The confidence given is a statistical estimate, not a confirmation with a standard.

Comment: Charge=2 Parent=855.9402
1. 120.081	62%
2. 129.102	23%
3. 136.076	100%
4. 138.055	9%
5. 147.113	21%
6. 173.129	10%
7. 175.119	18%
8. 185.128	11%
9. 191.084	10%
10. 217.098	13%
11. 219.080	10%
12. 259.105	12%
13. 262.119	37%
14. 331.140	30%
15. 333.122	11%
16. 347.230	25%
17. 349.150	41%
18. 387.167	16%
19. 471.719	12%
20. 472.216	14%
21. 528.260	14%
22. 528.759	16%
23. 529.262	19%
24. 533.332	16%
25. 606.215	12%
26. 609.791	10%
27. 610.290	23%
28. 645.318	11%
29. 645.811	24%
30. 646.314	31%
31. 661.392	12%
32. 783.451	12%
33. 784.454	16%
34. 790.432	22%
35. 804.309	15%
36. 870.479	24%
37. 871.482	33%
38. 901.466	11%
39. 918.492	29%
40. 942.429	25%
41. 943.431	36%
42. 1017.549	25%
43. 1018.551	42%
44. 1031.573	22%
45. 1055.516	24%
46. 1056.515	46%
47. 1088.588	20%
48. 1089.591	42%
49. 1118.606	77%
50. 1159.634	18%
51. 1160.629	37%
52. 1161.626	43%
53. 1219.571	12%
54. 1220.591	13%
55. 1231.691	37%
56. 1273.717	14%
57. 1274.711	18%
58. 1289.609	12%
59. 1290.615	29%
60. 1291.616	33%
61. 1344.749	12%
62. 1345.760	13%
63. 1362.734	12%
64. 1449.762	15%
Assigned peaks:
y1: 147.113
y3: 347.230
y5: 533.332
y6: 661.392
y7: 790.432
y8: 918.492
y9: 1031.573
y10: 1118.606
y11: 1231.691
y12: 1362.734
y13: 1449.762
b2: 262.119
b3: 349.150
y1-18: 129.102
y8-17: 901.466
b3-18: 331.140
int(NSM): 333.122
immonium F: 120.081
Interpretation: FNSMLSLQEQSVSLK, almost certain
Formula: C74H123N19O25S; Monoisotopic mass: 1709.8658 Da; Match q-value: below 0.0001; Stretches of unproven order: F1-N2, S11-V12, S13-L14
Probable co-eluting peptide: RSPQAGSEELYALAAFSGTHTIVR (3+), giving y1 175.119, y7 783.451, y8 870.479, b9 942.429, y9 1017.549, b10 1055.516, y10 1088.588, b12 1289.609

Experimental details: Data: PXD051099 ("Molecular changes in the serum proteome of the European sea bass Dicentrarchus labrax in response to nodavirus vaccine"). Species of origin: Dicentrarchus labrax. The sample: material: blood serum. Digestion: trypsin. The mass spectrometer used for acquisition was Orbitrap Exploris 480.